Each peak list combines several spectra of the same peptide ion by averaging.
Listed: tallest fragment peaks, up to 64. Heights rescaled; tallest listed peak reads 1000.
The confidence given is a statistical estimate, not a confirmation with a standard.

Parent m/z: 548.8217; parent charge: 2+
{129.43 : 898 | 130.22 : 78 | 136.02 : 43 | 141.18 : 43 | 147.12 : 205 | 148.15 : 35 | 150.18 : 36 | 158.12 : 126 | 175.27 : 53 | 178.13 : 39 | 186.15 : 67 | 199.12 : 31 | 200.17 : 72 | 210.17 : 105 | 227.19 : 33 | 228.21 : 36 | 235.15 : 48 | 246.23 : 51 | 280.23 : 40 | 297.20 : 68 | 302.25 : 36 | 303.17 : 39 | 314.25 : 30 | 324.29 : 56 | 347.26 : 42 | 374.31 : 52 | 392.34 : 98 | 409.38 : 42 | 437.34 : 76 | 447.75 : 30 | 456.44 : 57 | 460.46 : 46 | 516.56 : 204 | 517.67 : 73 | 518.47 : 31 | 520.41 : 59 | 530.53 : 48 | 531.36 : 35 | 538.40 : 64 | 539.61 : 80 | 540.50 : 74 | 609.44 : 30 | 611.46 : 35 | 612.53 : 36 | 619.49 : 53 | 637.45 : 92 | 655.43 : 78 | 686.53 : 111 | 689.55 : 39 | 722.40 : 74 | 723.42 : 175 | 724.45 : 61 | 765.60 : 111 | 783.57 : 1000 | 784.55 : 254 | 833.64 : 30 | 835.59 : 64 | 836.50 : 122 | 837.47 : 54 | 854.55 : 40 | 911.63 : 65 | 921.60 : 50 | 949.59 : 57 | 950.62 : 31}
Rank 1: NAKPPELTVK
Posterior probability: 0.99
Chemical formula: C49H85N13O15
Monoisotopic mass: 1095.6288 Da
Bond coverage: 7 of 9
Peak labels:
{129.43 : 898 ? | 130.22 : 78 ? | 136.02 : 43 ? | 141.18 : 43 ? | 147.12 : 205 y1 | 148.15 : 35 ? | 150.18 : 36 ? | 158.12 : 126 a2 | 175.27 : 53 ? | 178.13 : 39 ? | 186.15 : 67 b2 | 199.12 : 31 ? | 200.17 : 72 ? | 210.17 : 105 ? | 227.19 : 33 ? | 228.21 : 36 y2-H2O | 235.15 : 48 ? | 246.23 : 51 y2 | 280.23 : 40 ? | 297.20 : 68 b3-NH3 | 302.25 : 36 ? | 303.17 : 39 ? | 314.25 : 30 b3 | 324.29 : 56 ? | 347.26 : 42 y3 | 374.31 : 52 ? | 392.34 : 98 y7++ | 409.38 : 42 ? | 437.34 : 76 ? | 447.75 : 30 ? | 456.44 : 57 ? | 460.46 : 46 y4 | 516.56 : 204 ? | 517.67 : 73 ? | 518.47 : 31 ? | 520.41 : 59 ? | 530.53 : 48 ? | 531.36 : 35 ? | 538.40 : 64 ? | 539.61 : 80 ? | 540.50 : 74 ? | 609.44 : 30 a6 | 611.46 : 35 ? | 612.53 : 36 ? | 619.49 : 53 b6-H2O | 637.45 : 92 b6 | 655.43 : 78 ? | 686.53 : 111 y6 | 689.55 : 39 ? | 722.40 : 74 ? | 723.42 : 175 ? | 724.45 : 61 ? | 765.60 : 111 y7-H2O | 783.57 : 1000 y7 | 784.55 : 254 y7 isotope | 833.64 : 30 ? | 835.59 : 64 ? | 836.50 : 122 ? | 837.47 : 54 ? | 854.55 : 40 ? | 911.63 : 65 y8 | 921.60 : 50 ? | 949.59 : 57 ? | 950.62 : 31 b9}

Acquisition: Sample: Zea mays. Fragmentation type: HCD. Fragment tolerance: 0.5 m/z.